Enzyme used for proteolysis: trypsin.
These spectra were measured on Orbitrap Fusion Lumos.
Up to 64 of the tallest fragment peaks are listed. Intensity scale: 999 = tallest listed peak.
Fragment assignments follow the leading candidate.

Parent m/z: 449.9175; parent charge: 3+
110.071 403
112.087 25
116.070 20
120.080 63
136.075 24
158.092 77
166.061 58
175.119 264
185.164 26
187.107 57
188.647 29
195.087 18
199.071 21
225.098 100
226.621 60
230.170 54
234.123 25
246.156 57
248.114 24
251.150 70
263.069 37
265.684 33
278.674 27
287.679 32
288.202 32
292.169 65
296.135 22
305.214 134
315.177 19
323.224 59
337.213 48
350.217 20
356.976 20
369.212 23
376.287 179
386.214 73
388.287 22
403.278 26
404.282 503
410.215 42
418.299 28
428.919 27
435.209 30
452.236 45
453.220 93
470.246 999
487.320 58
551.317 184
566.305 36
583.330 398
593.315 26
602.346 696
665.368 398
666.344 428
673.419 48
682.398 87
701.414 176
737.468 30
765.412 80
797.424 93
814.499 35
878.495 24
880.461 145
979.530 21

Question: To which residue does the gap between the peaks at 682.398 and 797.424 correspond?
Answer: The observed gap, 115.026, agrees with the residue mass of aspartate (D), 115.027.

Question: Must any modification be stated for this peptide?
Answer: Yes. Mods: a TMTpro tag on the N-terminus and oxidation on M2.

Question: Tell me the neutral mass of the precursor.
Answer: The m/z less the proton mass (1.00728), all multiplied by 3, is 1346.731 Da.

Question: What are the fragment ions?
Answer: 175.119 y1, 246.156 y2, 470.246 y4, 583.330 y5, 292.169 y5++, 682.398 y6, 797.424 y7, 404.282 b1, 551.317 b2, 666.344 b3, 765.412 b4, 878.495 b5, 158.092 y1-NH3, 315.177 y3-H2O, 452.236 y4-H2O, 453.220 y4-NH3, 226.621 y4-H2O++, 566.305 y5-NH3, 665.368 y6-NH3, 880.461 y8-CH4SO, 487.320 b2-CH4SO, 602.346 b3-CH4SO, 701.414 b4-CH4SO, 814.499 b5-CH4SO, 376.287 a1, 225.098 int HS, 251.150 int IH, 263.069 int M[Oxidation]D, 296.135 int HSA, 350.217 int VIH, 110.071 H immonium, 112.087 R-NH3 immonium, 305.214 intact tag

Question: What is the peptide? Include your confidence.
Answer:
- [TMTpro]-VM[Oxidation]DVIHSAR [99%]

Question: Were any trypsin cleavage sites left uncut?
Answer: Missed sites: 0.

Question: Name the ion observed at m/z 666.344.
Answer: m/z 666.344 is labelled b3, which refers to the first 3 residues (VMD), charge 1+.